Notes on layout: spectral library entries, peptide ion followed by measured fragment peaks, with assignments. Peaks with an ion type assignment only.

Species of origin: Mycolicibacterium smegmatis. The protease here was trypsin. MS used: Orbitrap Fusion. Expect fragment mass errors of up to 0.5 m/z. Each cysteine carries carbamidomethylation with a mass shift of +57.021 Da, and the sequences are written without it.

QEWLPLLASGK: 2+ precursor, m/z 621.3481
(984.52 18) "y9"
(798.51 18) "y8"
(686.44 23) "y7 M+1"
(685.37 100) "y7"
(612.48 18) "p-H2O²⁺"
(539.27 23) "b4-H2O"
(475.29 28) "y5"
(444.19 12) "b3"
(427.14 26) "b3-NH3"
(426.14 14) "b3-H2O"
(362.19 31) "y4"
(291.20 25) "y3"
(258.10 21) "b2"
(240.08 19) "b2-H2O"
(230.10 21) "a2"
(204.18 10) "y2"
(187.09 23) "y2-NH3"
(159.06 64) "imm W"
(147.09 11) "y1"
(129.07 18) "y1-H2O"
Estimated confidence: almost certain, 99%